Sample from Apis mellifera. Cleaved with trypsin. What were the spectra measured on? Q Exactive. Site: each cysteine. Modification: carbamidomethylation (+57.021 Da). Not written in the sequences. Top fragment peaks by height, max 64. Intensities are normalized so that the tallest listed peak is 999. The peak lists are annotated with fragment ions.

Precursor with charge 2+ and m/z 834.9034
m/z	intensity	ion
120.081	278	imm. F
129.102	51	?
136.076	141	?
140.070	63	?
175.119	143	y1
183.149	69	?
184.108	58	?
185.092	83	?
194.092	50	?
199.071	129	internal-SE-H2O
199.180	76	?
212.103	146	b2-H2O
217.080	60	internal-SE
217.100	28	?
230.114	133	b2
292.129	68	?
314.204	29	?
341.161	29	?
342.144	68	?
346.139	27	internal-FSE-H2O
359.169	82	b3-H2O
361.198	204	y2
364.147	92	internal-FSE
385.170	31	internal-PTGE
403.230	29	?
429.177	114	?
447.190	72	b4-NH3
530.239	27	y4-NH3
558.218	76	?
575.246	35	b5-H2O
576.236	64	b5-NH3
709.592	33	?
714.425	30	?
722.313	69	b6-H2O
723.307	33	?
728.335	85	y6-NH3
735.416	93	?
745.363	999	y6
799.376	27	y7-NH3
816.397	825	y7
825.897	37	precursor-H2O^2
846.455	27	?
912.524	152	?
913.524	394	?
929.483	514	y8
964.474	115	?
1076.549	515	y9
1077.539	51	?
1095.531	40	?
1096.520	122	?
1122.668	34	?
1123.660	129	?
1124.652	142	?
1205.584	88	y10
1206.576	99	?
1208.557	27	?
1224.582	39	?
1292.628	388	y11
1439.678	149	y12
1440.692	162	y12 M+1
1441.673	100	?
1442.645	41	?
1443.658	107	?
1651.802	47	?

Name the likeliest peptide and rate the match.
QTFSEFLAPTGEWR
P(correct): 0.99

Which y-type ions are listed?
y1, y2, y6, y7, y8, y9, y10, y11 and y12.